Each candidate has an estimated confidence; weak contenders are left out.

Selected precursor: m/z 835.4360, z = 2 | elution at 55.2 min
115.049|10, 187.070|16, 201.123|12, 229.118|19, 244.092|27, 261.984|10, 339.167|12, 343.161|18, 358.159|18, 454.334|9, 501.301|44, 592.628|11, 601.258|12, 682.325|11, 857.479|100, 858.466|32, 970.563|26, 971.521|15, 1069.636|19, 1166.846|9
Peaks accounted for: 501.30: y5, 857.48: y9, 970.56: y10, 1069.64: y11, 115.05: b2, 244.09: b3, 343.16: b4, 601.26: b6, 187.07: GE internal, 201.12: EV-CO internal, 229.12: EV internal, 358.16: EVE internal
Candidate sequences:
- GGEVEEVIPATSPVGTK - probable
Share of listed intensity explained: 74%; Residues the ladder does not order: P9-S12, P13-K17

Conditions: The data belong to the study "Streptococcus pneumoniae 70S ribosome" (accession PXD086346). Sample: Streptococcus pneumoniae TIGR4. The study checks for ribosomal protein bL27 and its N-terminal processing in purified 70S ribosomes of Streptococcus pneumoniae. Ribosomes from wild-type TIGR4 are compared with those from a TIGR4 mutant lacking the Prp protease, one run each. Conditions of this sample: strain: TIGR4; material: purified 70S ribosome; extract: in-gel trypsin digest, three gel slices. The peptides result from digestion with trypsin. Source instrument: Q Exactive HF.